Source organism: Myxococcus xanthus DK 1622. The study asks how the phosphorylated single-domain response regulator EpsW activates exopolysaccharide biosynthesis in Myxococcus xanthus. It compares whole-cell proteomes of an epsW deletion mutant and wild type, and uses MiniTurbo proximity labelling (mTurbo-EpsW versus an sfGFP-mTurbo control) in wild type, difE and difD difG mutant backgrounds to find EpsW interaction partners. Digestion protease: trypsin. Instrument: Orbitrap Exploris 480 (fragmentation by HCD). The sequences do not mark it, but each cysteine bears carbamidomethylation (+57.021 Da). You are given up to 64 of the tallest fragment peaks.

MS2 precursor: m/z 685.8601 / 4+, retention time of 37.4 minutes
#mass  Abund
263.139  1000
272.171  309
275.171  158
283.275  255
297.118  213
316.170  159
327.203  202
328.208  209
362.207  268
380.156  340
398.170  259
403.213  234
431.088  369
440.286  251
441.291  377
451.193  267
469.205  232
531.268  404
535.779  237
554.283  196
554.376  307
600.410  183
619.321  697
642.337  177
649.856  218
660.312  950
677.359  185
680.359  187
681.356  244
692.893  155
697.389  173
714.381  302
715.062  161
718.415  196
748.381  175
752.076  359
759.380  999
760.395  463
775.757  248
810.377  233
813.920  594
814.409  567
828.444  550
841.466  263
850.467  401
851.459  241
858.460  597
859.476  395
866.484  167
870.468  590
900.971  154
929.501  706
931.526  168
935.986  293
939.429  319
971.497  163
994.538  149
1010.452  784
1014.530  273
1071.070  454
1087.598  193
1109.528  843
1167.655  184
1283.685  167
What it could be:
1. EQGTAILDDVAKDLKDVAVVEQMPR (confidence 99%)
PTMs: none
Formula: C117H198N32O41S
Precursor error: -0.0 ppm
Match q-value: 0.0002
Protein's organism: Myxococcus xanthus
Observed mass: 2739.411 Da
Peak identities:
y2+	272.171
b3-H2O+	297.118
b4-H2O+	398.170
y3+	403.213
b5-H2O+	469.205
y4+	531.268
y5+	660.312
prec-H2O++++	681.356
y12++	692.893
y19+++	714.381
y20+++	752.076
y6+	759.380
y21+++	775.757
y23+++	828.444
y15-NH3++	841.466
y7+	858.460
y8+	929.501
y18++	1014.530
y19++	1071.070